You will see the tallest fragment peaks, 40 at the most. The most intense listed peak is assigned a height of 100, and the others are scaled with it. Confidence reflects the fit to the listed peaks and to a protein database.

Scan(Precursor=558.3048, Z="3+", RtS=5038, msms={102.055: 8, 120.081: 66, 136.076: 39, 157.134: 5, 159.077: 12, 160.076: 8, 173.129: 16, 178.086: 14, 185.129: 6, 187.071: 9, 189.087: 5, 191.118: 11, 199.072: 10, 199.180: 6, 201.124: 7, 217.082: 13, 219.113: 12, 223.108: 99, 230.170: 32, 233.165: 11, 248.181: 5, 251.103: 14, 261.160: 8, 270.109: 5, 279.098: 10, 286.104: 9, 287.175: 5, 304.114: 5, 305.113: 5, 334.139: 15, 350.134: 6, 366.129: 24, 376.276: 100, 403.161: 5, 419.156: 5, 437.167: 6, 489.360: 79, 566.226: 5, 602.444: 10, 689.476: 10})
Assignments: y1 +K[TMT6plex] = 376.276, y2 +I = 489.360, y3 +L = 602.444, y4 +S = 689.476, b2 +SY = 251.103, b3 +D = 366.129, b4 +A = 437.167, b4-18 = 419.156, b5-18 = 566.226, a2 = 223.108, internal-LA-28 = 157.134, internal-AS = 159.077, internal-SL-28 = 173.129, internal-LA = 185.129, internal-DA = 187.071, internal-SE-28 = 189.087, internal-AF-28 = 191.118, internal-SE-18 = 199.072, internal-SL = 201.124, internal-SE = 217.082, internal-AF = 219.113, internal-FL-28 = 233.165, internal-FL = 261.160, internal-YD = 279.098, internal-SES-18 = 286.104, internal-SES = 304.114, internal-DAF = 334.139, internal-YDA = 350.134, imm. E = 102.055, imm. F = 120.081, imm. Y = 136.076, cleaved tag = 230.170
Plausible peptides:
  SYDAFLASESLIK[TMT6plex], probability 0.99
Mods: a TMT 6/10/11-plex tag on K13
Chemical formula: C74[13C]4H122N15[15N]O24
Calculated mass: 1671.8922 Da
Precursor mass error: +0.2 ppm
Matched intensity: 93%
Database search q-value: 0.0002
Protein match: Large ribosomal subunit protein uL1 (RpL10Ab, Q9VTP4)
Protein positions: 106-118
Precursor neutral mass: 1671.893 Da

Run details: Taxonomy: Drosophila melanogaster. The sample: material: whole embryos; time: 3-5 h after egg laying (post-MZT); extract: iPOND streptavidin pull-down of EdU-labelled nascent chromatin; multiplexed conditions: EdU pulse and thymidine chase replicates. Enzyme: trypsin. Which fragmentation method? HCD.